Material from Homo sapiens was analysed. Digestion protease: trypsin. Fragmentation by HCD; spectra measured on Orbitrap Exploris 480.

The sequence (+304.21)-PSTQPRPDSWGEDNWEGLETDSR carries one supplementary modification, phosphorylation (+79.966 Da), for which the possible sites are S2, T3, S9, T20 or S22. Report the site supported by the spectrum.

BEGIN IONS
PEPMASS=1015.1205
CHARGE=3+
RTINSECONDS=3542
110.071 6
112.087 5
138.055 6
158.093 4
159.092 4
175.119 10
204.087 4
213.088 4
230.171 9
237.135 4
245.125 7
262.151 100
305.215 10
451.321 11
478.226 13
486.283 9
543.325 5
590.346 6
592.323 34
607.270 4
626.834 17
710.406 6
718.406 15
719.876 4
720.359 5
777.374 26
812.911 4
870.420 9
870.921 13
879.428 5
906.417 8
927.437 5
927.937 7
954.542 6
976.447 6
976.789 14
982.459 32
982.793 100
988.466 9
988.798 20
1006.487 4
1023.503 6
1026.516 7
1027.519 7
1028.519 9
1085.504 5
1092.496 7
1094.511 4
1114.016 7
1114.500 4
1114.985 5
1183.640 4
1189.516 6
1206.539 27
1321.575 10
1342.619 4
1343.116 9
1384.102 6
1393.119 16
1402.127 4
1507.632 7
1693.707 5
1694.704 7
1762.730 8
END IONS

What is seen for b6(2+) at 486.283, b8(2+) at 592.323 and b4 at 718.406 fits S9 and does not fit T3. ion(s): b6(2+) at 486.283, b8(2+) at 592.323 and b4 at 718.406 | fits: S9 | does not fit: S2. S9 accounts for y4 at 478.226, y7 at 777.374 and y10 at 1206.539, which T20 cannot do. site: S9 | peptide: (+304.21)-PSTQPRPDS(+79.97)WGEDNWEGLETDSR.

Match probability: 0.99
What each peak is: 112.09 = immonium R-NH3 | 158.09 = y1-NH3 | 159.09 = immonium W | 175.12 = y1 | 213.09 = int. PD | 245.13 = y2-NH3 | 262.15 = y2 | 305.22 = intact tag | 478.23 = y4 | 486.28 = b6(2+) | 590.35 = b3 | 592.32 = b8(2+) | 607.27 = y5 | 626.83 = b9-H3PO4(2+) | 718.41 = b4 | 719.88 = b10-H3PO4(2+) | 720.36 = y6 | 777.37 = y7 | 812.91 = b12-H3PO4(2+) | 870.42 = b13-H3PO4(2+) | 870.92 = b13-H3PO4(2+)+i | 906.42 = y8 | 927.44 = b14-H3PO4(2+) | 927.94 = b14-H3PO4(2+)+i | 954.54 = b6-NH3 | 982.46 = parent-H3PO4(3+) | 982.79 = parent-H3PO4(3+)+i | 1092.50 = y9 | 1183.64 = b8 | 1189.52 = y10-NH3 | 1206.54 = y10 | 1321.58 = y11 | 1342.62 = b21-H3PO4(2+) | 1343.12 = b21-H3PO4(2+)+i | 1507.63 = y13 | 1693.71 = y14 | 1694.70 = y14+i | 1762.73 = y15-H3PO4